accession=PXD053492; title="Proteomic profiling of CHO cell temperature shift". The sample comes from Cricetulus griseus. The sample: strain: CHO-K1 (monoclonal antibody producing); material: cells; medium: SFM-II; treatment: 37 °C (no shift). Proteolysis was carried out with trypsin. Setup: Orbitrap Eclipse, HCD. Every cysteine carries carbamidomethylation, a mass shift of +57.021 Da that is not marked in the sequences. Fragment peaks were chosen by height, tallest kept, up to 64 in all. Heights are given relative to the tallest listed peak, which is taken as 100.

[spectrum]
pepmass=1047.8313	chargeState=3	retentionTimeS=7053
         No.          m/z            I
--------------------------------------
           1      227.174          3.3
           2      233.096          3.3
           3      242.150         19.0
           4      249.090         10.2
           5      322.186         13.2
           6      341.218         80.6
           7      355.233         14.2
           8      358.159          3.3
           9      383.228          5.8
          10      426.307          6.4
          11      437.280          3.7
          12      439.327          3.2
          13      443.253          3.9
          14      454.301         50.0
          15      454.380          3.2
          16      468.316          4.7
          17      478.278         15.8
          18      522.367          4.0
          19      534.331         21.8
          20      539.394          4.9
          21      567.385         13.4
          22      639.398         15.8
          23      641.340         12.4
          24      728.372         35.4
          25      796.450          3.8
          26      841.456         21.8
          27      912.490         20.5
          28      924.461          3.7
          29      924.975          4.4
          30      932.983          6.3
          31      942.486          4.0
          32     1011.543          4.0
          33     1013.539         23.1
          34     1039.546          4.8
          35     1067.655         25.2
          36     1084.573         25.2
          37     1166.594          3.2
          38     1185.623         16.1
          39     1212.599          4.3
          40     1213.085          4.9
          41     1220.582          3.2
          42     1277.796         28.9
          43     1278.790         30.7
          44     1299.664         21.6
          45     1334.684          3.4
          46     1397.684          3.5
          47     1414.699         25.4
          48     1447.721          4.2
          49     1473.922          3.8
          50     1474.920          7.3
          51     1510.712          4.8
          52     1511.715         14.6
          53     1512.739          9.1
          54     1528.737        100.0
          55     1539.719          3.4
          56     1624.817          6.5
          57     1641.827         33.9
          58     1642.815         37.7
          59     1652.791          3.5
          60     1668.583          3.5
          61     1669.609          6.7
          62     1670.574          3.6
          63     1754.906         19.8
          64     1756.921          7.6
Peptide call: TM[+15.9949]LEDLGMDDEGDDDPVPLPNVNAAILKK
Confidence: 40%
Competing matches: TMLEDLGM[+15.9949]DDEGDDDPVPLPNVNAAILKK (prob. 20%)
The peaks do not settle the modification site.
What each peak is (best match): y12 M+1 = 1278.79, y12 = 1277.80, y10 = 1067.66, y10^2 = 534.33, y12^2 = 639.40, y28-H2O^2 = 1511.72, b2 = 249.09, y14 = 1473.92, b15 = 1668.58